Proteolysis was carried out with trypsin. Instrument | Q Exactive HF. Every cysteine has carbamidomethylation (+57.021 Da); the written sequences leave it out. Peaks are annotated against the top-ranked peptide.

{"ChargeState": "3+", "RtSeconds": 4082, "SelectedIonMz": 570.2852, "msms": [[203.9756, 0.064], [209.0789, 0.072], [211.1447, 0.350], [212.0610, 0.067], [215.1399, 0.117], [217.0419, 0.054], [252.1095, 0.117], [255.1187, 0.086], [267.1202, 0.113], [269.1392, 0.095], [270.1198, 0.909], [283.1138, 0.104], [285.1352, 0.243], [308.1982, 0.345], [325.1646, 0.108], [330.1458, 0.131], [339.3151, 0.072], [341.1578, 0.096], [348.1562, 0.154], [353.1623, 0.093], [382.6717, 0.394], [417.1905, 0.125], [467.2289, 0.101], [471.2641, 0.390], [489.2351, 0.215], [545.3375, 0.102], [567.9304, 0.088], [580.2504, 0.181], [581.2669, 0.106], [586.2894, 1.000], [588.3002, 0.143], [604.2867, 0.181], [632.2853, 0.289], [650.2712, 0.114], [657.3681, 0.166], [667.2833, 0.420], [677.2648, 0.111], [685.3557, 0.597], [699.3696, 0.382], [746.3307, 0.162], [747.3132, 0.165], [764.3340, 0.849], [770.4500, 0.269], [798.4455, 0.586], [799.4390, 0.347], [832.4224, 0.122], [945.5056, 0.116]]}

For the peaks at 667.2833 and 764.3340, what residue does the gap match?
Here the gap is 97.0507, a match for proline (P) with its residue mass of 97.0528.

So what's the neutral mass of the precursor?
From (m/z − 1.00728) × 3 we get 1707.834 Da.

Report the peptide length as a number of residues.
It has 14 residues.

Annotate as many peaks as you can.
int. PPIYD = 586.2894, y2 = 270.1198, y6 = 764.3340, int. PPIYDV = 685.3557, b7 = 798.4455, y5 = 667.2833, y6^2 = 382.6717, b6 = 699.3696, b2 = 211.1447, b3 = 308.1982, int. PSYFH = 632.2853, a7 = 770.4500, int. FH = 285.1352, int. PIYD = 489.2351, y4 = 580.2504, y6-NH3 = 747.3132, y6-H2O = 746.3307, int. PSY = 348.1562, int. PIYDV = 588.3002, int. PSY-H2O = 330.1458, y3 = 417.1905, y2-H2O = 252.1095, b8 = 945.5056

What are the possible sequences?
IPPIYDVFPSYFHN (prob. 99%)

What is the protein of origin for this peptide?
Acidic juvenile hormone-suppressible protein 1 (LOC113516266, A0ABM3N002), residues 158 to 171 (shared; other genes: 1).

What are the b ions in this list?
b2, b3, b6, b7 and b8.

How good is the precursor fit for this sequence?
With a calculated m/z of 570.2838, the error comes to +2.4 ppm.